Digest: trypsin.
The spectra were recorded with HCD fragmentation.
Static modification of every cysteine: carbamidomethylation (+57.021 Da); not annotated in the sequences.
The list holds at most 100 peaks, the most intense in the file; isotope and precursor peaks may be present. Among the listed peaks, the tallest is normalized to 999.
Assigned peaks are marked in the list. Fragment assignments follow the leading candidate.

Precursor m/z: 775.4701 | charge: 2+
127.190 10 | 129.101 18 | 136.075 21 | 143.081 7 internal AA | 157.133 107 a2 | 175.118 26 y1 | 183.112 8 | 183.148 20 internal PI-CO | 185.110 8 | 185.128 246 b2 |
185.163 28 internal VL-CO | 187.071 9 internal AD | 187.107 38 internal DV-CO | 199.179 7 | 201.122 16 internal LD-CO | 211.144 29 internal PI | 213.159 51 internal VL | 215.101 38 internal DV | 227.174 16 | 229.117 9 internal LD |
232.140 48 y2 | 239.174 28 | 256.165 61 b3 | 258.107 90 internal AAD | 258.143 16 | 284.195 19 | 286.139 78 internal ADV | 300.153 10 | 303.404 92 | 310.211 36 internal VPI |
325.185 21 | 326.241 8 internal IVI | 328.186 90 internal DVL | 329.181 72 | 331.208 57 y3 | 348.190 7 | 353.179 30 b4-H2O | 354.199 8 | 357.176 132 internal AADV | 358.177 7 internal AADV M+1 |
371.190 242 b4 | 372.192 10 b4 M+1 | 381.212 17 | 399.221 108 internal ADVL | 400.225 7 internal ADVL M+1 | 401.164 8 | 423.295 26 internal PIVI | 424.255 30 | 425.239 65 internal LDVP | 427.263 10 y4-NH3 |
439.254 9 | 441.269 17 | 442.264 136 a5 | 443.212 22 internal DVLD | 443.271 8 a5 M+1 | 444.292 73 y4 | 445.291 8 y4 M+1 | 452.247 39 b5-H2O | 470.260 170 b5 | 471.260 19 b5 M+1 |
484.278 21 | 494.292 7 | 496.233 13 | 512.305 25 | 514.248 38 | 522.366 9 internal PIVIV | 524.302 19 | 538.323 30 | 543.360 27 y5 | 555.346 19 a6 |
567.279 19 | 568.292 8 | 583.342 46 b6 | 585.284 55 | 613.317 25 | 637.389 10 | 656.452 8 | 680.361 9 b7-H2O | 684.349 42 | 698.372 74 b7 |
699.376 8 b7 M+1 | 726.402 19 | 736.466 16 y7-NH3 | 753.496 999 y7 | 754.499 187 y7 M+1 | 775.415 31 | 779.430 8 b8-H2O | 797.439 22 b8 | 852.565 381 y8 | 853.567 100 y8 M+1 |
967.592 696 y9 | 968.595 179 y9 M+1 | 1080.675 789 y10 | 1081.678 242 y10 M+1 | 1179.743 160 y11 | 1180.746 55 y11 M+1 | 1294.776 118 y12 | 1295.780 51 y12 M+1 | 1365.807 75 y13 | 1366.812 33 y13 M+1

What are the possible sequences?
LAADVLDVPIVIVGR (prob. 0.99)

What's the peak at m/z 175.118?
That's y1 at m/z 175.118, in other words the last residue (R), charge 1+.

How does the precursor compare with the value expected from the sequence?
The mass error is +1.1 ppm, as the calculated m/z is 775.4692.